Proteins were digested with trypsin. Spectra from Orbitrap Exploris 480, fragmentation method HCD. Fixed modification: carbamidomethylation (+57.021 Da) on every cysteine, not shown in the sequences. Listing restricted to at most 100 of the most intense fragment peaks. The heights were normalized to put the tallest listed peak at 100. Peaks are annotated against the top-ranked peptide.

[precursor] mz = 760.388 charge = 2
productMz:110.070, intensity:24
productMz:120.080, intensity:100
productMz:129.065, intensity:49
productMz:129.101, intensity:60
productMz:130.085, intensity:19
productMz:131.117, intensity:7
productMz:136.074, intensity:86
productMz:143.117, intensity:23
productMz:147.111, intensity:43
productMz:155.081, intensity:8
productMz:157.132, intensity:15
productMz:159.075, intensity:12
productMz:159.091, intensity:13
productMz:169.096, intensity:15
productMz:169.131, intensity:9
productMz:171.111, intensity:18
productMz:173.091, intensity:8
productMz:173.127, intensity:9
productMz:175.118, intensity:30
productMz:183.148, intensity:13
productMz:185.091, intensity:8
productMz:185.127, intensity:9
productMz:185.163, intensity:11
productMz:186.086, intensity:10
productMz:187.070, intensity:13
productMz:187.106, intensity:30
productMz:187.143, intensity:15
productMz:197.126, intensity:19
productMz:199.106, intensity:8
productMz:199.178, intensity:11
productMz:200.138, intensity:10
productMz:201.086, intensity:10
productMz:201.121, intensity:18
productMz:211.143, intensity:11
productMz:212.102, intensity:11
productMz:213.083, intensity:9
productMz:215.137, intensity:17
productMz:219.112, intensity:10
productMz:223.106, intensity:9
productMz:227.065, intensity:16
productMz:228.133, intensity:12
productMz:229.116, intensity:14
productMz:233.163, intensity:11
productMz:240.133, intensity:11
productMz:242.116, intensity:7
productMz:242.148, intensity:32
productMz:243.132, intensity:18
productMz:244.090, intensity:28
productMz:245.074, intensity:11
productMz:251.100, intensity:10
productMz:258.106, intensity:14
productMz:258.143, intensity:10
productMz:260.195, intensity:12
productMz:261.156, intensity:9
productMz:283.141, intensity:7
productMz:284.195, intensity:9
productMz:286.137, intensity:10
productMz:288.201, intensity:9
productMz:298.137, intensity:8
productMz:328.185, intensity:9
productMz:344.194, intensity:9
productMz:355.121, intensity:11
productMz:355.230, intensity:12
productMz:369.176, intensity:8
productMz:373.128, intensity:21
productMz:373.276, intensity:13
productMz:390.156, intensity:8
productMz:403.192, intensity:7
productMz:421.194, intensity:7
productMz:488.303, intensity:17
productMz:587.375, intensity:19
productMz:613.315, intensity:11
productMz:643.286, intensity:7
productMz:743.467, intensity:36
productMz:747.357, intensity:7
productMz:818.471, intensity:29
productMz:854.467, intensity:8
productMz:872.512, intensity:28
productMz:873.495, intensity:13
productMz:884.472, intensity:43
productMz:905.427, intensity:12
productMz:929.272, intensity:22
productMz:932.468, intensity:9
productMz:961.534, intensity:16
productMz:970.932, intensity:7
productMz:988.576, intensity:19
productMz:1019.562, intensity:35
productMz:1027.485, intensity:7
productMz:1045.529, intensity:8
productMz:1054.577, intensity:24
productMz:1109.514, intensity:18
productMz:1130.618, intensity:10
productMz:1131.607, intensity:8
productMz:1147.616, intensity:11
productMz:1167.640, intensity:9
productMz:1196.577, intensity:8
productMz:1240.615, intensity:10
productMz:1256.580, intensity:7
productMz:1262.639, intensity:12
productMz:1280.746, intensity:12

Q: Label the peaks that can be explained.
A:
y1	147.111
y2	260.195
y3	373.276
y4	488.303
y5	587.375
y7	743.467
y8	872.512
y9	1019.562
y10	1147.616
y11	1262.639
b2	129.065
b3	258.106
b4	373.128
y1-H2O	129.101
y1-NH3	130.085
y10-NH3	1130.618
b4-H2O	355.121
internal EGV	286.137
internal VDL	328.185
imm(F)	120.080

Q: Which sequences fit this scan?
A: GAEDQFEGVVDLIK
Confidence: 99%
Lower-ranked matches: none found

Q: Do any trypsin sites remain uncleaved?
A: None present.

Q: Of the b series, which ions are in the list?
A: b2, b3 and b4.

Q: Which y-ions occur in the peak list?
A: y1, y2, y3, y4, y5, y7, y8, y9, y10 and y11.